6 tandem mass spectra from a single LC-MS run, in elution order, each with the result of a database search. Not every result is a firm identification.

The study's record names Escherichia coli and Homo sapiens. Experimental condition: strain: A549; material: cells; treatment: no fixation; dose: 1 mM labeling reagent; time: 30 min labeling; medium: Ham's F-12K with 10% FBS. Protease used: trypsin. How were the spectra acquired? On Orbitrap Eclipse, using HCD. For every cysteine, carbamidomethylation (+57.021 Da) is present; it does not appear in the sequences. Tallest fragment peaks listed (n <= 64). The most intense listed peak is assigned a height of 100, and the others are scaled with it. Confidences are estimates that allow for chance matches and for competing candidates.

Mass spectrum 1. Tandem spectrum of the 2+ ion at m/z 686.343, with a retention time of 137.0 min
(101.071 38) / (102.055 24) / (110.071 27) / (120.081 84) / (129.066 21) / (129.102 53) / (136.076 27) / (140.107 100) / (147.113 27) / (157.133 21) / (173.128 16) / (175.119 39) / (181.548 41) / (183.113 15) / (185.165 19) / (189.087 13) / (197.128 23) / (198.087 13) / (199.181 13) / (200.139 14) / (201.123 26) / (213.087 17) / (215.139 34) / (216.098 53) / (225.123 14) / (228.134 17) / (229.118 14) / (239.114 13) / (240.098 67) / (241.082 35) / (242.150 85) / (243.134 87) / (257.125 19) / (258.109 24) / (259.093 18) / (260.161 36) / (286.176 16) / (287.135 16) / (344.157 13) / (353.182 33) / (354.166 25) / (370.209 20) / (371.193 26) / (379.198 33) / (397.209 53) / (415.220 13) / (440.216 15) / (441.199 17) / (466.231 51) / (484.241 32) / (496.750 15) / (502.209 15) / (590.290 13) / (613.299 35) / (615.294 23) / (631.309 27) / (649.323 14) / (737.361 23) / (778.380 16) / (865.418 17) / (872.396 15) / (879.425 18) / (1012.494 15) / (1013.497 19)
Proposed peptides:
- ETK[Propionyl]SFFTSQQL (low, 40%)
Peaks accounted for:
(101.071 38) imm Q / (102.055 24) a1 / (110.071 27) ? / (120.081 84) imm F / (129.066 21) ? / (129.102 53) ? / (136.076 27) ? / (140.107 100) ? / (147.113 27) ? / (157.133 21) ? / (173.128 16) ? / (175.119 39) ? / (181.548 41) ? / (183.113 15) ? / (185.165 19) ? / (189.087 13) ? / (197.128 23) ? / (198.087 13) ? / (199.181 13) ? / (200.139 14) ? / (201.123 26) ? / (213.087 17) b2-H2O / (215.139 34) ? / (216.098 53) ? / (225.123 14) ? / (228.134 17) ? / (229.118 14) ? / (239.114 13) ? / (240.098 67) ? / (241.082 35) ? / (242.150 85) y2-H2O / (243.134 87) y2-NH3 / (257.125 19) ? / (258.109 24) ? / (259.093 18) ? / (260.161 36) y2 / (286.176 16) ? / (287.135 16) ? / (344.157 13) int. SQQ / (353.182 33) ? / (354.166 25) ? / (370.209 20) y3-H2O / (371.193 26) y3-NH3 / (379.198 33) ? / (397.209 53) b3-H2O / (415.220 13) b3 / (440.216 15) b7-H2O++ / (441.199 17) ? / (466.231 51) ? / (484.241 32) b4-H2O / (496.750 15) ? / (502.209 15) ? / (590.290 13) ? / (613.299 35) y10-NH3++ / (615.294 23) ? / (631.309 27) b5-H2O / (649.323 14) b5 / (737.361 23) ? / (778.380 16) b6-H2O / (865.418 17) ? / (872.396 15) ? / (879.425 18) b7-H2O / (1012.494 15) ? / (1013.497 19) ?

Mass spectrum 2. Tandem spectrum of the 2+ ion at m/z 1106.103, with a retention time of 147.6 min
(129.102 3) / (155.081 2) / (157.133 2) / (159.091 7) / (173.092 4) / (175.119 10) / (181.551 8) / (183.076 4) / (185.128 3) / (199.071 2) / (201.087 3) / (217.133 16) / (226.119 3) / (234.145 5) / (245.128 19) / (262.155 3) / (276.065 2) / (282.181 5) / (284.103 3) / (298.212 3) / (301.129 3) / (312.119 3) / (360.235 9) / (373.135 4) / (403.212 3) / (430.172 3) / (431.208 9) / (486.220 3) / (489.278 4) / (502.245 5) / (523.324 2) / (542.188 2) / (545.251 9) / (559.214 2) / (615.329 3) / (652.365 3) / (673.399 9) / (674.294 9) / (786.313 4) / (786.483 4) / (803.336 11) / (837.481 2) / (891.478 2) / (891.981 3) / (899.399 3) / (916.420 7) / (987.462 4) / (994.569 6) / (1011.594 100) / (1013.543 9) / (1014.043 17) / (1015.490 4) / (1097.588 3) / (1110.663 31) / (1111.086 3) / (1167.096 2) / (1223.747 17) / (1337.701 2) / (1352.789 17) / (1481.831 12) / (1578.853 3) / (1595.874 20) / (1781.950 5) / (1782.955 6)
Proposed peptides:
- ALPFWNEEIVPQIK[Propionyl]EGKR selected as M+1 (fairly high, 90%)
Molecular formula: C103H160N26O28
Peaks accounted for:
(129.102 3) ? / (155.081 2) ? / (157.133 2) a2 / (159.091 7) imm W / (173.092 4) ? / (175.119 10) y1 / (181.551 8) ? / (183.076 4) ? / (185.128 3) b2 / (199.071 2) ? / (201.087 3) ? / (217.133 16) int. PF-CO / (226.119 3) int. PQ / (234.145 5) ? / (245.128 19) int. PF / (262.155 3) ? / (276.065 2) ? / (282.181 5) b3 / (284.103 3) ? / (298.212 3) int. IK[Propionyl] / (301.129 3) int. WN / (312.119 3) ? / (360.235 9) y3 / (373.135 4) int. NEE / (403.212 3) ? / (430.172 3) int. WNE / (431.208 9) int. PFW / (486.220 3) int. NEEI / (489.278 4) y4 / (502.245 5) ? / (523.324 2) int. PQIK[Propionyl] / (542.188 2) ? / (545.251 9) int. PFWN / (559.214 2) int. WNEE / (615.329 3) b5 / (652.365 3) int. PQIK[Propionyl]E / (673.399 9) y5 / (674.294 9) int. PFWNE / (786.313 4) ? / (786.483 4) y6 / (803.336 11) int. PFWNEE / (837.481 2) ? / (891.478 2) y14++ / (891.981 3) y14++ isotope / (899.399 3) ? / (916.420 7) ? / (987.462 4) b8 / (994.569 6) y8-NH3 / (1011.594 100) y8 / (1013.543 9) y16++ / (1014.043 17) y16++ isotope / (1015.490 4) ? / (1097.588 3) ? / (1110.663 31) y9 / (1111.086 3) ? / (1167.096 2) ? / (1223.747 17) y10 / (1337.701 2) ? / (1352.789 17) y11 / (1481.831 12) y12 / (1578.853 3) y13-NH3 / (1595.874 20) y13 / (1781.950 5) y14 / (1782.955 6) y14 isotope

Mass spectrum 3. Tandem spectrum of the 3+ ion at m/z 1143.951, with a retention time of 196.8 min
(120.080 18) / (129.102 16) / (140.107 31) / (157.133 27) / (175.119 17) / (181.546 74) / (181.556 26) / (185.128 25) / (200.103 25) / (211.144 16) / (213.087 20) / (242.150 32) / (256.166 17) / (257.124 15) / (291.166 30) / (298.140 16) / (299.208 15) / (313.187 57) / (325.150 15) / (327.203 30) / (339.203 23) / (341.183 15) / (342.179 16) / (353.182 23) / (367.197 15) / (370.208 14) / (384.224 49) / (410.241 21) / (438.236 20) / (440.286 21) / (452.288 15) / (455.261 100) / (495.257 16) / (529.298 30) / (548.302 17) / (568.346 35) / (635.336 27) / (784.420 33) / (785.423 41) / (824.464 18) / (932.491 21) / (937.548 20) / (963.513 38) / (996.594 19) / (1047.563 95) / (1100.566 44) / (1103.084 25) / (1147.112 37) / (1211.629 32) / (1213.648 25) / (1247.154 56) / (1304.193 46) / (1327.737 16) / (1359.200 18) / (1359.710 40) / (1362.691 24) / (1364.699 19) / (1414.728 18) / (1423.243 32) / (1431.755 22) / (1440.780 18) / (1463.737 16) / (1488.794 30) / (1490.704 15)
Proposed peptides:
- ALQAAIQQLAEAQPEATAK[Propionyl]NLLHSLQSSGIGSK (medium, 80%)
Peaks accounted for:
(120.080 18) ? / (129.102 16) y1-H2O / (140.107 31) ? / (157.133 27) a2 / (175.119 17) ? / (181.546 74) ? / (181.556 26) ? / (185.128 25) b2 / (200.103 25) int. QA / (211.144 16) ? / (213.087 20) ? / (242.150 32) int. LQ / (256.166 17) int. AK[Propionyl] / (257.124 15) int. QQ / (291.166 30) y3 / (298.140 16) int. PEA / (299.208 15) ? / (313.187 57) b3 / (325.150 15) ? / (327.203 30) ? / (339.203 23) ? / (341.183 15) ? / (342.179 16) ? / (353.182 23) ? / (367.197 15) b4-NH3 / (370.208 14) int. IQQ / (384.224 49) b4 / (410.241 21) ? / (438.236 20) b5-NH3 / (440.286 21) ? / (452.288 15) ? / (455.261 100) b5 / (495.257 16) ? / (529.298 30) ? / (548.302 17) y6 / (568.346 35) b6 / (635.336 27) y7 / (784.420 33) ? / (785.423 41) ? / (824.464 18) b8 / (932.491 21) ? / (937.548 20) b9 / (963.513 38) y10 / (996.594 19) ? / (1047.563 95) y20++ / (1100.566 44) y11 / (1103.084 25) y21-NH3++ / (1147.112 37) y22++ / (1211.629 32) y23++ / (1213.648 25) y12 / (1247.154 56) y24++ / (1304.193 46) ? / (1327.737 16) ? / (1359.200 18) y26-NH3++ / (1359.710 40) y26-NH3++ isotope / (1362.691 24) ? / (1364.699 19) ? / (1414.728 18) ? / (1423.243 32) y27-NH3++ / (1431.755 22) y27++ / (1440.780 18) y14 / (1463.737 16) ? / (1488.794 30) ? / (1490.704 15) ?

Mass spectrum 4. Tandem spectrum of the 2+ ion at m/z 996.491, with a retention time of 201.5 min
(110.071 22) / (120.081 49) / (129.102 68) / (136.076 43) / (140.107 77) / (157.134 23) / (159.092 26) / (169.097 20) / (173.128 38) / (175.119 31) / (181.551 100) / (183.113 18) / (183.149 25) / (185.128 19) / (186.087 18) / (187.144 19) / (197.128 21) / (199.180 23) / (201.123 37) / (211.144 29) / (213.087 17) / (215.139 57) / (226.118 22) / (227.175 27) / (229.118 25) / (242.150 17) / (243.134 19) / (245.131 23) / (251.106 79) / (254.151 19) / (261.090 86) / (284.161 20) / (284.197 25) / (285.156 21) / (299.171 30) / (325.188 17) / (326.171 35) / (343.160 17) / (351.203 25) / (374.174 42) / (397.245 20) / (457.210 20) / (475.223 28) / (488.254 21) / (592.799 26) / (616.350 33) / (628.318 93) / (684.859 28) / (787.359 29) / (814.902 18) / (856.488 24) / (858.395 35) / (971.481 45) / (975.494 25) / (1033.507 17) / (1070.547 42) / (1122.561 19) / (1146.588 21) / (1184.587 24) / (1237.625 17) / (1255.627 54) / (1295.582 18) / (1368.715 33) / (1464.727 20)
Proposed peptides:
- ALKN[Deamidated]NSNDIVNAIMELTM (low, 45%)
- ALKNN[Deamidated]SNDIVNAIMELTM (very low, 30%)
- ALKNNSN[Deamidated]DIVNAIMELTM (very low, 25%)
Positional isomers that this scan does not fully resolve.
From protein: Nascent polypeptide-associated complex subunit alpha (NACA, Q13765)
Location: 198-215
Peaks accounted for (top candidate):
(110.071 22) ? / (120.081 49) ? / (129.102 68) ? / (136.076 43) ? / (140.107 77) ? / (157.134 23) a2 / (159.092 26) ? / (169.097 20) ? / (173.128 38) ? / (175.119 31) ? / (181.551 100) ? / (183.113 18) ? / (183.149 25) ? / (185.128 19) b2 / (186.087 18) ? / (187.144 19) ? / (197.128 21) ? / (199.180 23) ? / (201.123 37) ? / (211.144 29) ? / (213.087 17) ? / (215.139 57) ? / (226.118 22) ? / (227.175 27) ? / (229.118 25) ? / (242.150 17) ? / (243.134 19) ? / (245.131 23) ? / (251.106 79) y2 / (254.151 19) ? / (261.090 86) ? / (284.161 20) ? / (284.197 25) ? / (285.156 21) int. VNA / (299.171 30) int. NAI / (325.188 17) ? / (326.171 35) ? / (343.160 17) int. NDI / (351.203 25) ? / (374.174 42) int. IME / (397.245 20) ? / (457.210 20) ? / (475.223 28) y4-H2O / (488.254 21) ? / (592.799 26) b11++ / (616.350 33) ? / (628.318 93) b12++ / (684.859 28) b13++ / (787.359 29) ? / (814.902 18) b15++ / (856.488 24) ? / (858.395 35) b8 / (971.481 45) b9 / (975.494 25) ? / (1033.507 17) ? / (1070.547 42) b10 / (1122.561 19) ? / (1146.588 21) ? / (1184.587 24) b11 / (1237.625 17) b12-H2O / (1255.627 54) b12 / (1295.582 18) ? / (1368.715 33) b13 / (1464.727 20) ?

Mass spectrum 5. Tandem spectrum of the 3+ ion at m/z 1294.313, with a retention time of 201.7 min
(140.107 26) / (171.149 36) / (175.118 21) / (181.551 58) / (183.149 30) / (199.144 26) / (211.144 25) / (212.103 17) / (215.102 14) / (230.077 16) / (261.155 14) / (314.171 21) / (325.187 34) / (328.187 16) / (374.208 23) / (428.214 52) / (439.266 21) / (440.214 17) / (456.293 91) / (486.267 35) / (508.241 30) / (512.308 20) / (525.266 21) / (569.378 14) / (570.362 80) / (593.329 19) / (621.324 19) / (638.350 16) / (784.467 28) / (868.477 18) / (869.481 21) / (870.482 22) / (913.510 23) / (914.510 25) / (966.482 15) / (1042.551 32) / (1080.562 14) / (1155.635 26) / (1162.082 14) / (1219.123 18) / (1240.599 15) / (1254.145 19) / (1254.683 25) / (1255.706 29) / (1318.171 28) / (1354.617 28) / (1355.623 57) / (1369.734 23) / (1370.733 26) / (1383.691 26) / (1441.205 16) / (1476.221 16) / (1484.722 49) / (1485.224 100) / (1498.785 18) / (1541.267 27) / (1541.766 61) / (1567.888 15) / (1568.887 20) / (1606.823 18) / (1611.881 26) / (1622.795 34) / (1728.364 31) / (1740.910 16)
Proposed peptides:
- VVDNPIYLSDMGAALTGAESHELQDVLEETNIPK[Propionyl]R (low, 40%)
Peaks accounted for:
(140.107 26) ? / (171.149 36) a2 / (175.118 21) y1 / (181.551 58) ? / (183.149 30) ? / (199.144 26) b2 / (211.144 25) ? / (212.103 17) ? / (215.102 14) ? / (230.077 16) ? / (261.155 14) ? / (314.171 21) b3 / (325.187 34) int. NPI / (328.187 16) int. DVL / (374.208 23) int. PIY / (428.214 52) b4 / (439.266 21) y3-NH3 / (440.214 17) int. DNPI / (456.293 91) y3 / (486.267 35) ? / (508.241 30) b5-NH3 / (512.308 20) ? / (525.266 21) b5 / (569.378 14) y4 / (570.362 80) ? / (593.329 19) ? / (621.324 19) b6-NH3 / (638.350 16) b6 / (784.467 28) y6 / (868.477 18) ? / (869.481 21) ? / (870.482 22) ? / (913.510 23) y7 / (914.510 25) y7 isotope / (966.482 15) ? / (1042.551 32) y8 / (1080.562 14) ? / (1155.635 26) y9 / (1162.082 14) ? / (1219.123 18) ? / (1240.599 15) ? / (1254.145 19) ? / (1254.683 25) ? / (1255.706 29) ? / (1318.171 28) ? / (1354.617 28) ? / (1355.623 57) ? / (1369.734 23) y11 / (1370.733 26) y11 isotope / (1383.691 26) ? / (1441.205 16) ? / (1476.221 16) ? / (1484.722 49) b28++ / (1485.224 100) b28++ isotope / (1498.785 18) ? / (1541.267 27) ? / (1541.766 61) b15-H2O / (1567.888 15) ? / (1568.887 20) ? / (1606.823 18) ? / (1611.881 26) ? / (1622.795 34) ? / (1728.364 31) ? / (1740.910 16) ?

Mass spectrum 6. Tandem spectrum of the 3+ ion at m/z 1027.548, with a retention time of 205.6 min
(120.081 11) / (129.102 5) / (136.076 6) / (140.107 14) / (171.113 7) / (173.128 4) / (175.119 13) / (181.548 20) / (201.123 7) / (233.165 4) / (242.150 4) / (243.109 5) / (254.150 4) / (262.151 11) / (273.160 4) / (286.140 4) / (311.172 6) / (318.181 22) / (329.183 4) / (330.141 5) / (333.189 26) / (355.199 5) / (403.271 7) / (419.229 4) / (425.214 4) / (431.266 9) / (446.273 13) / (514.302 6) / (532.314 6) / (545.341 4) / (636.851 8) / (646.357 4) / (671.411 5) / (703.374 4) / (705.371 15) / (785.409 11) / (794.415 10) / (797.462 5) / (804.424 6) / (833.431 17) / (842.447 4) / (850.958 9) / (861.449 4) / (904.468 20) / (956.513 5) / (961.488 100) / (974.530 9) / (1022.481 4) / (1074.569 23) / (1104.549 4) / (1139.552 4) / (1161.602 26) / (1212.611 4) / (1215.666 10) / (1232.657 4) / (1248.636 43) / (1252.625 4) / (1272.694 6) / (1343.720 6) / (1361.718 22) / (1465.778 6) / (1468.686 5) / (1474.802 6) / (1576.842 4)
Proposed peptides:
- VAFITGGGTGLGK[Propionyl]GMTTLLSSLGAQCVIASR selected as M+1 (fairly high, 90%)
Molecular formula: C133H227N37O42S2
From protein: 2,4-dienoyl-CoA reductase [(3E)-enoyl-CoA-producing], mitochondrial (DECR1, Q16698)
Location: 61-91
Peaks accounted for:
(120.081 11) imm F / (129.102 5) ? / (136.076 6) ? / (140.107 14) ? / (171.113 7) b2 / (173.128 4) int. LS-CO / (175.119 13) y1 / (181.548 20) ? / (201.123 7) int. LS / (233.165 4) ? / (242.150 4) int. GK[Propionyl] / (243.109 5) ? / (254.150 4) ? / (262.151 11) y2 / (273.160 4) ? / (286.140 4) ? / (311.172 6) ? / (318.181 22) b3 / (329.183 4) int. ITGG / (330.141 5) ? / (333.189 26) y3 / (355.199 5) ? / (403.271 7) a4 / (419.229 4) int. FITG / (425.214 4) ? / (431.266 9) b4 / (446.273 13) y4 / (514.302 6) b5-H2O / (532.314 6) b5 / (545.341 4) y5 / (636.851 8) b14++ / (646.357 4) b7 / (671.411 5) ? / (703.374 4) b8 / (705.371 15) y6 / (785.409 11) ? / (794.415 10) b17-H2O++ / (797.462 5) ? / (804.424 6) b9 / (833.431 17) y7 / (842.447 4) ? / (850.958 9) b18-H2O++ / (861.449 4) b10 / (904.468 20) y8 / (956.513 5) b11-H2O / (961.488 100) y9 / (974.530 9) b11 / (1022.481 4) ? / (1074.569 23) y10 / (1104.549 4) ? / (1139.552 4) ? / (1161.602 26) y11 / (1212.611 4) ? / (1215.666 10) b13 / (1232.657 4) ? / (1248.636 43) y12 / (1252.625 4) ? / (1272.694 6) b14 / (1343.720 6) y13-H2O / (1361.718 22) y13 / (1465.778 6) ? / (1468.686 5) ? / (1474.802 6) y14 / (1576.842 4) ?